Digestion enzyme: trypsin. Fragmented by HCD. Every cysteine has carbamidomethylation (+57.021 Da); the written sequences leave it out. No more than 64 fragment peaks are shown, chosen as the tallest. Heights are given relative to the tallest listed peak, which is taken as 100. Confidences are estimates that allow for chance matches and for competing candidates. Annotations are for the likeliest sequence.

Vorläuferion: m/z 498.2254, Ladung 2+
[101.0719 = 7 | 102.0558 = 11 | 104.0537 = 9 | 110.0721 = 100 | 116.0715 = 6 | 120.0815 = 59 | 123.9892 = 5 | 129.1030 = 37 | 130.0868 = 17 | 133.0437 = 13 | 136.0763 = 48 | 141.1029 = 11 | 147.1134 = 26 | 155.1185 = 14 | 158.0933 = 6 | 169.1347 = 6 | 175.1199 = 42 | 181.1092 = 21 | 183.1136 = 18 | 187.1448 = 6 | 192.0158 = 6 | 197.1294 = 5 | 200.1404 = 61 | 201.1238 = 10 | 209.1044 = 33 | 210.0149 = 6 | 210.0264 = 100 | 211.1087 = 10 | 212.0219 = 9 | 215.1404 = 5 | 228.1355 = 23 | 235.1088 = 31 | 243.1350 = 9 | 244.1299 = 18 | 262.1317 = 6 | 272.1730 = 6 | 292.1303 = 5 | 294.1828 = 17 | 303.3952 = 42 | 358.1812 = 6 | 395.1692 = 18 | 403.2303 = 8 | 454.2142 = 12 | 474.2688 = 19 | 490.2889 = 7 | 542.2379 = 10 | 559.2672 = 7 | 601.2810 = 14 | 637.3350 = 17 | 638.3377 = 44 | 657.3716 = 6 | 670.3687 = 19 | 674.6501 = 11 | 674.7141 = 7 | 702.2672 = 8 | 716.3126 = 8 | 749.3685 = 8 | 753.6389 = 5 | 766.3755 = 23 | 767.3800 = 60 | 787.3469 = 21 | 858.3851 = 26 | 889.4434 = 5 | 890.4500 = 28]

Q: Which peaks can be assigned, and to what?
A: 147.1134 -> y1 +K, 294.1828 -> y2 +F, 454.2142 -> y3 +C, 601.2810 -> y4 +F, 716.3126 -> y5 +D, 787.3469 -> y6 +A, 858.3851 -> y7 +A, 209.1044 -> b2 +HA, 395.1692 -> b4 +AD, 542.2379 -> b5 +F, 702.2672 -> b6 +C, 129.1030 -> y1-H2O, 130.0868 -> y1-NH3, 262.1317 -> b3-H2O, 181.1092 -> a2, 110.0721 -> immonium H, 120.0815 -> immonium F, 133.0437 -> immonium C(cam)

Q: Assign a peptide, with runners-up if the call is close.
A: HAADFCFK
Estimated probability: 99%
Another precursor seems to contribute: NLEYAVER [z=2] - 175.1199 -> y1, 228.1355 -> b2, 403.2303 -> y3, 474.2688 -> y4, 637.3350 -> y5, 766.3755 -> y6